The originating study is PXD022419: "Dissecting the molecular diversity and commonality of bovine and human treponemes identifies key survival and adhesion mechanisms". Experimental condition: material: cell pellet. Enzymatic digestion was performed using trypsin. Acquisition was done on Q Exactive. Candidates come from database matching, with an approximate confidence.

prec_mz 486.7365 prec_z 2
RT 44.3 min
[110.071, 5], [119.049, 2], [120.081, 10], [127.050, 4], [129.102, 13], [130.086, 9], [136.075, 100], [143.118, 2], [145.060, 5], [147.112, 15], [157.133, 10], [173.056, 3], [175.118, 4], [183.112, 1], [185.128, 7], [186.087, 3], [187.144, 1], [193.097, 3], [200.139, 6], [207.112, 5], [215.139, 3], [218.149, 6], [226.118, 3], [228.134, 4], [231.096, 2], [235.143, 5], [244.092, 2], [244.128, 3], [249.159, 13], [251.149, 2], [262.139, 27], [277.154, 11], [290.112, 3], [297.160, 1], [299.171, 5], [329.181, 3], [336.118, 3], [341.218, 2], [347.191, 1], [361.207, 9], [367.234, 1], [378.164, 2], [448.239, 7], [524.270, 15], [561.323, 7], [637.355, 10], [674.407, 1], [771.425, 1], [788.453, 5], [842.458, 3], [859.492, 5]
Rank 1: DGYLYVDK
Probability: 50%
Not ruled out: DGYIYVDK - 50%
Leucine and isoleucine cannot be told apart here.
Fragment assignments under the best match:
129.102 → y1-18
130.086 → y1-17
136.075 → imm. Y
145.060 → a2
147.112 → y1
173.056 → b2
244.128 → y2-18
249.159 → int(YL-28)
262.139 → y2
277.154 → int(YL)
336.118 → b3
361.207 → y3
378.164 → int(YVD)
524.270 → y4
637.355 → y5
Probable second peptide in the scan: IANLLTEAK, 2+, precursor 486.79. Ions: b2 185.128, y2 218.149, b3 299.171, y3 347.191, y4 448.239, y5 561.323, y6 674.407, y7 788.453